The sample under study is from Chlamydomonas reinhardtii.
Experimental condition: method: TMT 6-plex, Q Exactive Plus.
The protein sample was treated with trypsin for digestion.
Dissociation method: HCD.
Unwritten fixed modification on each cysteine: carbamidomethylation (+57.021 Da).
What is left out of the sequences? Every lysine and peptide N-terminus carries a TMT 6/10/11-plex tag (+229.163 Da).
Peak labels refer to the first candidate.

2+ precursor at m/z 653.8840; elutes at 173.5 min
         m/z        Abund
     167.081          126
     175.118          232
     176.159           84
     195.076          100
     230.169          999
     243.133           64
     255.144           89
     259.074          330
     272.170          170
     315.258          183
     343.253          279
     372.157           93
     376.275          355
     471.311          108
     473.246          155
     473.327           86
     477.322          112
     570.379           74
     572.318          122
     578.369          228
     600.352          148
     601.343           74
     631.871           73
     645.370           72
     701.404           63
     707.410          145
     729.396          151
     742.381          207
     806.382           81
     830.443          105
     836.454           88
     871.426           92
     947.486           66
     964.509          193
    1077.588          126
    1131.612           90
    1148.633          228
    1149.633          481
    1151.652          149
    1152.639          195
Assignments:
- 376.275: y_1 +K
- 477.322: y_2 +T
- 578.369: y_3 +T
- 707.410: y_4 +E
- 836.454: y_5 +E
- 964.509: y_6 +Q
- 343.253: b_1 +L
- 471.311: b_2 +Q
- 600.352: b_3 +E
- 729.396: b_4 +E
- 830.443: b_5 +T
- 947.486: y_6-NH3
- 315.258: a_1
- 701.404: a_4
- 645.370: precursor-NH3^2
- 230.169: intact tag
Match: LQEETTK
ID confidence: high
Modifications: only the fixed ones | Chemical formula: C51[13C]8H101N11[15N]2O19 | Mass error: -0.9 ppm | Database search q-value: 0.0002 | Neutral mass: 1305.753 Da